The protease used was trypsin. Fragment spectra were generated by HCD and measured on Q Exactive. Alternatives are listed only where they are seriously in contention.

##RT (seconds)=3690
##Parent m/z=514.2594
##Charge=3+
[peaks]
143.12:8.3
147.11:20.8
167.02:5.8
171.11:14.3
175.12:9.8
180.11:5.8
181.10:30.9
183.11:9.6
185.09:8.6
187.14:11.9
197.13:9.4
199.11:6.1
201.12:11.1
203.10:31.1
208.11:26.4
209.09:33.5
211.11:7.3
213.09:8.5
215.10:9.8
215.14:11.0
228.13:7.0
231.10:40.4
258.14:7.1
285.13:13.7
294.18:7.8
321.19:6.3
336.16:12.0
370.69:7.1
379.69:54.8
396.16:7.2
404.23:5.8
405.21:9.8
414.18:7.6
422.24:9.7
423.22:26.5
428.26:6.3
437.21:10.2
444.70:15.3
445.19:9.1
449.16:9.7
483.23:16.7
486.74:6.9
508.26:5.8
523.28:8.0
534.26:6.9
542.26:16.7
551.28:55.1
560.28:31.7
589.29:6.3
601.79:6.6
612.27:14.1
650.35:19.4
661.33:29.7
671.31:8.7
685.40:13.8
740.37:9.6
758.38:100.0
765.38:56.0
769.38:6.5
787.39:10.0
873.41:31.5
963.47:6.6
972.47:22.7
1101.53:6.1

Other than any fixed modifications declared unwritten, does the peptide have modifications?
No, none.

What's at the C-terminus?
K, that is, lysine.

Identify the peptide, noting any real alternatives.
QPITEVDPTHFEK
Confidence: 0.99

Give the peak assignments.
y1 (147.11) | int(PT-CO) (171.11) | int(PT-H2O) (181.10) | int(DP-CO) (185.09) | int(IT-CO) (187.14) | int(IT-H2O) (197.13) | int(PT) (199.11) | int(TE-CO) (203.10) | b2-H2O (208.11) | b2-NH3 (209.09) | int(DP) (213.09) | int(VD) (215.10) | int(IT) (215.14) | int(TE) (231.10) | y2-H2O (258.14) | int(HF) (285.13) | b3-H2O (321.19) | int(PTH) (336.16) | y6-H2O^2 (370.69) | y6^2 (379.69) | int(HFE-H2O) (396.16) | y3-H2O (405.21) | int(HFE) (414.18) | b4-H2O (422.24) | y3 (423.22) | y7^2 (437.21) | int(TEVD) (445.19) | int(PTHF) (483.23) | y8^2 (486.74) | prec-H2O^3 (508.26) | y9-H2O^2 (542.26) | b5-H2O (551.28) | y4 (560.28) | y10^2 (601.79) | int(PTHFE) (612.27) | b6-H2O (650.35) | y5 (661.33) | y6-H2O (740.37) | y6 (758.38) | b7-H2O (765.38) | y7 (873.41) | b9-H2O (963.47) | y8 (972.47) | y9 (1101.53)

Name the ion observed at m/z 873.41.
The signal at m/z 873.41 is annotated y7: the last 7 residues (DPTHFEK), charge 1+.

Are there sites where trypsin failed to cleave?
None present.

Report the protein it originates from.
Tyrosine-protein kinase (Jak1, A6JRN2), residues 859 to 871.

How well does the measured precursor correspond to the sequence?
Using the theoretical m/z of 514.2596, one obtains an error of -0.4 ppm.